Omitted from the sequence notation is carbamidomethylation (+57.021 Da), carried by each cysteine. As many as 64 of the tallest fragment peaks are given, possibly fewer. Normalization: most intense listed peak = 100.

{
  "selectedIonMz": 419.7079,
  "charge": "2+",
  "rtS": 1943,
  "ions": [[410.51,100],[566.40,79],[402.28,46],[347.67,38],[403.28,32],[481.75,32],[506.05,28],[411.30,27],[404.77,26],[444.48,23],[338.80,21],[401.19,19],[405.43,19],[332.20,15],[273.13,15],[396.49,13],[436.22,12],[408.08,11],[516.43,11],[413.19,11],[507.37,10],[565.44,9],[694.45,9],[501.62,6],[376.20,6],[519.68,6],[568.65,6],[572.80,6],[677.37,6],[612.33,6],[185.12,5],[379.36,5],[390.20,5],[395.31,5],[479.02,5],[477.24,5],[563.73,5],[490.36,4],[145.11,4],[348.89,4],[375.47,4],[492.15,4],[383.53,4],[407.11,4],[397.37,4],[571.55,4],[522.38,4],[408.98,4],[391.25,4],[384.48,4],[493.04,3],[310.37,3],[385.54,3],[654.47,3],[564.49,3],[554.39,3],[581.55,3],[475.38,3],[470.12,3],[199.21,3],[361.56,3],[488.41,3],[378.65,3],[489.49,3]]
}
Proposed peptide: SGQYAFR(+10) - almost certain
Theoretical neutral mass: 837.4009 Da
Explained intensity: 42%
Backbone bonds with an ion: 5 of 6
Protein: Large ribosomal subunit protein bL20 (rplT, A6QHL2)
Organism: Staphylococcus aureus
Order taken from the database: S1-G2
Peak labels:
y1	185.12
y2	332.20
y3	403.28
y4	566.40
y5	694.45
y5(2+)	347.67
b2	145.11
b3	273.13
b4	436.22
b5	507.37
b6	654.47
y5-NH3	677.37
precursor-H2O(2+)	410.51

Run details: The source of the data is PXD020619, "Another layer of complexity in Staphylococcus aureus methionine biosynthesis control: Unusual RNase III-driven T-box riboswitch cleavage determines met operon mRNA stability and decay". Organism: Staphylococcus aureus subsp. aureus str. Newman. The digestion used trypsin. Frag. method: CID. Fragments were measured at unit resolution, so match them within 0.5 m/z.